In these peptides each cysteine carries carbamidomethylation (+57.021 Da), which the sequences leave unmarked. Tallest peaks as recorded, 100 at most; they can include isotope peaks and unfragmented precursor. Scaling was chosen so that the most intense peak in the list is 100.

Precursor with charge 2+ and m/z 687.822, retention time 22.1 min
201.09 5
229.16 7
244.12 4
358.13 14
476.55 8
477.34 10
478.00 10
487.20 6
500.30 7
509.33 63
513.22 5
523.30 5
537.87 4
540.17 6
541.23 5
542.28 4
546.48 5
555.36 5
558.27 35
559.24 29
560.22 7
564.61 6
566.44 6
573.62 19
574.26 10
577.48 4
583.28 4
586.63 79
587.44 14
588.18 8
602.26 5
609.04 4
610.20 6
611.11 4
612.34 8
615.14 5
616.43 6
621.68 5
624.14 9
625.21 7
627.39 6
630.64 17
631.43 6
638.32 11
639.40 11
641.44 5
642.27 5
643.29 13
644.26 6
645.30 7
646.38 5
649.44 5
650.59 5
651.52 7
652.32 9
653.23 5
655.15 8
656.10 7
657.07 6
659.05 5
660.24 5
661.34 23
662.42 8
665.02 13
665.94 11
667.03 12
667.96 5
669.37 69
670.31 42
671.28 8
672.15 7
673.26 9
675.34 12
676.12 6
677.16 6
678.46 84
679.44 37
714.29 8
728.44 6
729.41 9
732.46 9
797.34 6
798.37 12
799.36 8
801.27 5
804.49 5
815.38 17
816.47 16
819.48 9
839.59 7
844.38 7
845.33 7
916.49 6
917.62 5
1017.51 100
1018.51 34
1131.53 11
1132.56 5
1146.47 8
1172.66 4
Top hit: DLEPTSASSN[+0.9840]GAPK
Reliability: probable, 95%
Molecular formula: C56H91N15O25; Monoisotopic mass: 1373.6311 Da; Matched intensity: 34%; Species: Chlamydomonas reinhardtii; Neutral mass: 1373.629 Da
Fragment ions: 201.09 is a2; 229.16 is b2; 244.12 is y2; 358.13 is b3; 487.20 is y5; 509.33 is y11^2; 574.26 is y6; 630.64 is y13^2; 643.29 is b6; 661.34 is y7; 662.42 is y7 iso1; 678.46 is parent-H2O^2; 732.46 is y8; 819.48 is y9; 1017.51 is y11; 1018.51 is y11 iso1; 1131.53 is b12; 1132.56 is b12 iso1; 1146.47 is y12

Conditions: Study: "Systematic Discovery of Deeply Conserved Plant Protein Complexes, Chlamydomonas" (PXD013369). The material is from Chlamydomonas reinhardtii. The sample: run type: fraction series; material: whole cells; fraction: 50. Digestion of the proteins employed trypsin. Fragment ions were generated by CID. Fragment masses are of low resolution, good to about 0.5 m/z.